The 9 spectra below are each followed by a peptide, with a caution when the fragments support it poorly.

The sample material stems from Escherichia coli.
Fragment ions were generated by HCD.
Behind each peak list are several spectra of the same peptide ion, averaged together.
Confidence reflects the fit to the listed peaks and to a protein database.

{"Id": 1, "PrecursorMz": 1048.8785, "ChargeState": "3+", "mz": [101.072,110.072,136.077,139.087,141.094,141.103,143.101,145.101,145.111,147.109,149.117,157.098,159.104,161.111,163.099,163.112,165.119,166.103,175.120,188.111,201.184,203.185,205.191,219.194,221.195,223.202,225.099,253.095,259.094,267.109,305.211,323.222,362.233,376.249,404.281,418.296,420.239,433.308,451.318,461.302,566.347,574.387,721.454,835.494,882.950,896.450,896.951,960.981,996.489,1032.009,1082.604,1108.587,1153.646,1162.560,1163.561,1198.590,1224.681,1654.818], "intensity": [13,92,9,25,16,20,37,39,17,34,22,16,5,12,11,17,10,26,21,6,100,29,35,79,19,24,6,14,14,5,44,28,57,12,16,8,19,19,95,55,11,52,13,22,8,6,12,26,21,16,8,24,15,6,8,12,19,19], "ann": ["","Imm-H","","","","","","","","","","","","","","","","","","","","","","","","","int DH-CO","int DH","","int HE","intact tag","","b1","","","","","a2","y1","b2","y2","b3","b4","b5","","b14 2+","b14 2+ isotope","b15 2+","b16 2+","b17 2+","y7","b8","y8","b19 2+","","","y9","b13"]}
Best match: [+304.2054]-GVLFNSGEFNGLDHEAAFNAIADK[+304.2054]
Confidence in the match: 99%
Other candidates: none found

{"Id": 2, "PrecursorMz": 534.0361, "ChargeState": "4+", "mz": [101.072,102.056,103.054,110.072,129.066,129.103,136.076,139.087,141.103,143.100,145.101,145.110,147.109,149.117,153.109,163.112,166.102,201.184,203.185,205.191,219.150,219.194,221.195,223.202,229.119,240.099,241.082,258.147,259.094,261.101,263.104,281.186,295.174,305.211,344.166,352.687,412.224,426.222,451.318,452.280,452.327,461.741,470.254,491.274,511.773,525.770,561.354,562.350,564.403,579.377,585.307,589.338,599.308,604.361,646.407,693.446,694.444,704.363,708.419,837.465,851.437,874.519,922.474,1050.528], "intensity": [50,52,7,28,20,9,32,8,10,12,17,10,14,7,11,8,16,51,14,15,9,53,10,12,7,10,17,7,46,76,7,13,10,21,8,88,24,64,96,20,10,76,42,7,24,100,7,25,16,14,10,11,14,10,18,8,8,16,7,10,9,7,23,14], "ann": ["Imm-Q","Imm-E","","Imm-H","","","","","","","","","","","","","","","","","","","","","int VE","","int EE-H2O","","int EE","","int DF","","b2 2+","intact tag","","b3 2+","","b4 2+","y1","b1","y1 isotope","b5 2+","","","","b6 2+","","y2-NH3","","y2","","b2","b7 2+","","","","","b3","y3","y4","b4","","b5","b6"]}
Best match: [+304.2054]-FHDFAQFVEEQK[+304.2054]
Confidence in the match: 99%
Other candidates: none found

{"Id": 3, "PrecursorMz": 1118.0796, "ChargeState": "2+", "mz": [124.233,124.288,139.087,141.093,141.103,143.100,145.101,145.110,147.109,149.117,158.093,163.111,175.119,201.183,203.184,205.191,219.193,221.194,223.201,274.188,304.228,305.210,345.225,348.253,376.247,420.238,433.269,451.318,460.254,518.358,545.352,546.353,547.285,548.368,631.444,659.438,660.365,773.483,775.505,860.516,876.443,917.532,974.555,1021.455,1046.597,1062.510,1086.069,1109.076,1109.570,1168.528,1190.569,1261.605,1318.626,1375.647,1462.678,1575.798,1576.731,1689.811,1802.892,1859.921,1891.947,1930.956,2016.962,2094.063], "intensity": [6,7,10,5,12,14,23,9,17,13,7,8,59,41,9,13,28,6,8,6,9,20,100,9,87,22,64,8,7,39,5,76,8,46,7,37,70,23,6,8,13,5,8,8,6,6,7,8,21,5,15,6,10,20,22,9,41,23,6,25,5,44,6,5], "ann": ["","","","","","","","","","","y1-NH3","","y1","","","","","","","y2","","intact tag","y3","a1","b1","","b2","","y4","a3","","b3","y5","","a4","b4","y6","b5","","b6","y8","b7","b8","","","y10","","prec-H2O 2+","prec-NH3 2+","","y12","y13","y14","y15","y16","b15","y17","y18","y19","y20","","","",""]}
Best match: [+304.2054]-AGLINSGGAAGGETDLSDAVR
Confidence in the match: 99%
Other candidates: none found

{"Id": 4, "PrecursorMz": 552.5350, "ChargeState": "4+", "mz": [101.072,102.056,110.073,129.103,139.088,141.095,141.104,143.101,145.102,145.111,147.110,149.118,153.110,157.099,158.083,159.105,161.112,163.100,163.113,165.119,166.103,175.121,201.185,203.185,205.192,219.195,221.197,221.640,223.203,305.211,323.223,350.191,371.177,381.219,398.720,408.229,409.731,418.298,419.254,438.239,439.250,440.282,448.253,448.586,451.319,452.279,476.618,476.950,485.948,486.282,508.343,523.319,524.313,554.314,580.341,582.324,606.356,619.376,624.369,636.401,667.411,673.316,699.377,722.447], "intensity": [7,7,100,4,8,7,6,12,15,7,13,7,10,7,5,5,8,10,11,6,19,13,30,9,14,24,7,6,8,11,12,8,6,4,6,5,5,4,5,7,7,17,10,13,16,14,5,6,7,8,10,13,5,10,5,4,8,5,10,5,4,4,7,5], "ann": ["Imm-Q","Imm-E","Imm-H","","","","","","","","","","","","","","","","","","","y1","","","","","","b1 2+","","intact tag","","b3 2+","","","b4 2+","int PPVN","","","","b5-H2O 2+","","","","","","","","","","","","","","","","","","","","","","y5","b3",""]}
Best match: [+304.2054]-HEQPPVNVSELETMHR
Confidence in the match: 90%
Other candidates: none found

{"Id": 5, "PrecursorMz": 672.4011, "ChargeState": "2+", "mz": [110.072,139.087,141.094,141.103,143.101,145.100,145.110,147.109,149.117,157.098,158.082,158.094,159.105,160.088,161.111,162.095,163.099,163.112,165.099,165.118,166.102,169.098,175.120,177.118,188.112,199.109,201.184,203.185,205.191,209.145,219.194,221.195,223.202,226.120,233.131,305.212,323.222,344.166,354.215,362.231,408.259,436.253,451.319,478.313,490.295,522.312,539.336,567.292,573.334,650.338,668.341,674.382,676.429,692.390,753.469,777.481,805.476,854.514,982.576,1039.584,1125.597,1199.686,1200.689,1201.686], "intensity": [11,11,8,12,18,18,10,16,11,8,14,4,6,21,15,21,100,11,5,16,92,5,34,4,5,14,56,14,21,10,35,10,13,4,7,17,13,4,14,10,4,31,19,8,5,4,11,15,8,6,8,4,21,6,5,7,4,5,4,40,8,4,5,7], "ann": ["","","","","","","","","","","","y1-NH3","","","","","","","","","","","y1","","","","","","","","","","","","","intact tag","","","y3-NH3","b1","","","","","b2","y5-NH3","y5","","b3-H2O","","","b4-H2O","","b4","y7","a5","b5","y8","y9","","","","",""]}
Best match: [+304.2054]-GQTTIPAPVR
Confidence in the match: 90%
Other candidates: none found

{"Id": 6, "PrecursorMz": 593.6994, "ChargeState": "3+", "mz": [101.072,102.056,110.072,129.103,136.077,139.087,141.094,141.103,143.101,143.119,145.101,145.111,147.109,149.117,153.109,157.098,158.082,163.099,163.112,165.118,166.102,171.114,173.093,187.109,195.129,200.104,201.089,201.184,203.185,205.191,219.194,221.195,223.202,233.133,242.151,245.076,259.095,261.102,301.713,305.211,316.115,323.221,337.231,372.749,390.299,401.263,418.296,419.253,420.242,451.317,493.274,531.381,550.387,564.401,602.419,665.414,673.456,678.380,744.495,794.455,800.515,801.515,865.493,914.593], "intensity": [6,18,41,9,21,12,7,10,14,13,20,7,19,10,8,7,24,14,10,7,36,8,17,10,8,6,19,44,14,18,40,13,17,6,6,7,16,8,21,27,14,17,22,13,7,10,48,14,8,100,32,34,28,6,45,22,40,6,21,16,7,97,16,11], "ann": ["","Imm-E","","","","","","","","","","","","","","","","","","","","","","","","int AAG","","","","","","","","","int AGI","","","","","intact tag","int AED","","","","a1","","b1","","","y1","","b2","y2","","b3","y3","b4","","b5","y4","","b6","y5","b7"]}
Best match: [+304.2054]-ILAAAGIAEDVK[+304.2054]
Confidence in the match: 99%
Other candidates: none found

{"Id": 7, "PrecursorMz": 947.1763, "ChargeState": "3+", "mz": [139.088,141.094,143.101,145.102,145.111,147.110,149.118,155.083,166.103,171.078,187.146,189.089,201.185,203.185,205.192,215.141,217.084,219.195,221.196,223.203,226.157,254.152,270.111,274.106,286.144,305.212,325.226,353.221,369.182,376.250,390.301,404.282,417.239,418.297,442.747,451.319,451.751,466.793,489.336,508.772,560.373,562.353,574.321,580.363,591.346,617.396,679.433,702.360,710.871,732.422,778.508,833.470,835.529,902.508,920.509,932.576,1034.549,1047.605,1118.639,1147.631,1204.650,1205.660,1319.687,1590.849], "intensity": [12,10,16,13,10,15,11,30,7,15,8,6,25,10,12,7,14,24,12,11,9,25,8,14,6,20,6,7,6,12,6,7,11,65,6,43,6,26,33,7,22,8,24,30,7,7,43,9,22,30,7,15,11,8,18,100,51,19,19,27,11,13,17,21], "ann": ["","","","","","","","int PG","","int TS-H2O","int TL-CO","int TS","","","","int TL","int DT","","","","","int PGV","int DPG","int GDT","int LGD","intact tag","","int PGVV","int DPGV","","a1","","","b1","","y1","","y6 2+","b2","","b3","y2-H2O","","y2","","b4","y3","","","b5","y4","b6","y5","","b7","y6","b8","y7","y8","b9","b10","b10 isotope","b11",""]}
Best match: [+304.2054]-IAAGDTSNLGDTSTLADPGVVEK[+304.2054]
Confidence in the match: 99%
Other candidates: none found

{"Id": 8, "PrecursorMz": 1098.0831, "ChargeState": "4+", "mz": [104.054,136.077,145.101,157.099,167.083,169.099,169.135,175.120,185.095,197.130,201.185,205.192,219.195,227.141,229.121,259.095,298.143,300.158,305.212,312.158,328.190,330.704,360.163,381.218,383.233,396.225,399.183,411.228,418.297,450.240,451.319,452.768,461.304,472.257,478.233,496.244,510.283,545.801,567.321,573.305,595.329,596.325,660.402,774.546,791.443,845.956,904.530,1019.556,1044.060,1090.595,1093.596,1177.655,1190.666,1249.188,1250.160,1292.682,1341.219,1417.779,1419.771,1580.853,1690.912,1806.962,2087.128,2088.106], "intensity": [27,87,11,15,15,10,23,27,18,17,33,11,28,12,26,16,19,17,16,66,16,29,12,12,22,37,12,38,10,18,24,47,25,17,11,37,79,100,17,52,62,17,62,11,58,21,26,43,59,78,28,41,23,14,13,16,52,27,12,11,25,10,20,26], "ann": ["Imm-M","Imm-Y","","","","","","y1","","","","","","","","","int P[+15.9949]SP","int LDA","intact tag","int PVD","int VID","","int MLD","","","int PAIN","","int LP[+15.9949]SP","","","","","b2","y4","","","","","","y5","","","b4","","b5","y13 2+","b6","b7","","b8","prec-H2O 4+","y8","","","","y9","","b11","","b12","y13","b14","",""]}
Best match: [+304.2054]-GVQAMLDAVIDYLP[+15.9949]SPVDVPAINGILDDGK[+304.2054]DTPAER
Confidence in the match: 30%
Other candidates: [+304.2054]-GVQAMLDAVIDYLPSPVDVP[+15.9949]AINGILDDGK[+304.2054]DTPAER, probability 30%; [+304.2054]-GVQAMLDAVIDYLPSP[+15.9949]VDVPAINGILDDGK[+304.2054]DTPAER, probability 30%
Too few site-determining ions to place the modification firmly.

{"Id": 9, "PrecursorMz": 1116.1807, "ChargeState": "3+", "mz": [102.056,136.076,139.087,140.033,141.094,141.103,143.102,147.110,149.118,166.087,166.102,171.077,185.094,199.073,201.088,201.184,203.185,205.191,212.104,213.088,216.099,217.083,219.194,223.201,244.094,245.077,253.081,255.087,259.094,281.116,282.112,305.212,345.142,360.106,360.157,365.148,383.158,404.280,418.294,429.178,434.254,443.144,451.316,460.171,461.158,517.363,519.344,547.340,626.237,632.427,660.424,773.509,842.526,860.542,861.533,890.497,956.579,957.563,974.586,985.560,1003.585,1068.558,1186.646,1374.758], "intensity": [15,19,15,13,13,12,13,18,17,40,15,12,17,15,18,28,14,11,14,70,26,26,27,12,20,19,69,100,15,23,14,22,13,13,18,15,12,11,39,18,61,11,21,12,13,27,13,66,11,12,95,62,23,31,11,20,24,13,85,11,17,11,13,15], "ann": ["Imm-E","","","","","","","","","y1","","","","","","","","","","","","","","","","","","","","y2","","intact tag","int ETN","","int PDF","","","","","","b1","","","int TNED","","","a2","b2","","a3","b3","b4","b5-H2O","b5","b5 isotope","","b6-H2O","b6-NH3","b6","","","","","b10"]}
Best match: [+304.2054]-ELLLSNPN[+0.9840]STPDFSVDDSEGVAETNEDF
Confidence in the match: 80%
Other candidates: [+304.2054]-ELLLSNPNSTPDFSVDDSEGVAETN[+0.9840]EDF, probability 5%
Too few site-determining ions to place the modification firmly.